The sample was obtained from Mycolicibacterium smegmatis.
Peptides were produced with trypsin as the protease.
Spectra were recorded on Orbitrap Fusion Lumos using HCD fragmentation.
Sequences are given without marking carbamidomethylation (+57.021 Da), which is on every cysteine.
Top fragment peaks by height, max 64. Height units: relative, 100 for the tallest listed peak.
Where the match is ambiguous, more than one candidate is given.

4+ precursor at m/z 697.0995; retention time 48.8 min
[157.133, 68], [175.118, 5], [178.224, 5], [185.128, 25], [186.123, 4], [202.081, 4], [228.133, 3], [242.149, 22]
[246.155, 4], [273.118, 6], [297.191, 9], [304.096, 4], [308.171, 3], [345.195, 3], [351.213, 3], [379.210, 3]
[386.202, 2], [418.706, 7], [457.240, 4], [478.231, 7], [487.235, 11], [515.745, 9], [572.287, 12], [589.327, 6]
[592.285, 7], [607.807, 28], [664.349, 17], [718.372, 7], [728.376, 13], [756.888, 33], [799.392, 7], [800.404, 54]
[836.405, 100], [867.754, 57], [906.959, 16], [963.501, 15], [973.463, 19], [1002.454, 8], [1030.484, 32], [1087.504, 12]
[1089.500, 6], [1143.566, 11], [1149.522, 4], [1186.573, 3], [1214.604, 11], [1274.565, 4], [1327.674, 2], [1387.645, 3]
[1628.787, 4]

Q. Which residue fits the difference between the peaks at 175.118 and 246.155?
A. A gap of 71.037 fits alanine (A), residue mass 71.037.

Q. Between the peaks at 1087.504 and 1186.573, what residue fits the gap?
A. gap=99.069; residue=valine (V); residue mass=99.068

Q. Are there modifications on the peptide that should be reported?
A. None to report.

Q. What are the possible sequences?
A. ALGMDEDKLNVSGGAIALGHPFGMTGAR
Assignment confidence: 0.99

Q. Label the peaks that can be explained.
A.
| m/z | ion |
|---|---|
| 836.405 | y8 |
| 157.133 | a2 |
| 867.754 | y26³⁺ |
| 800.404 | y17²⁺ |
| 756.888 | y16²⁺ |
| 1030.484 | y10 |
| 607.807 | y12²⁺ |
| 185.128 | b2 |
| 242.149 | b3 |
| 973.463 | b9 |
| 664.349 | y13²⁺ |
| 906.959 | b19²⁺ |
| 963.501 | y20²⁺ |
| 728.376 | y15²⁺ |
| 1087.504 | b10 |
| 572.287 | y11²⁺ |
| 1214.604 | y12 |
| 1143.566 | y11 |
| 487.235 | b9²⁺ |
| 515.745 | y10²⁺ |
| 418.706 | y8²⁺ |
| 592.285 | y6 |
| 478.231 | b9-H2O²⁺ |
| 273.118 | internal-SGGA |
| 175.118 | y1 |
| 202.081 | internal-SGG |
| 304.096 | internal-GMD |
| 246.155 | y2 |
| 379.210 | internal-ALGH |
| 228.133 | internal-LN |
| 308.171 | internal-LGH |
| 1387.645 | b14 |
| 1186.573 | b11 |

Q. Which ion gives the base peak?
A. The peak at m/z 836.405 is the ion y8, which here means the last 8 residues (PFGMTGAR), charge 1+.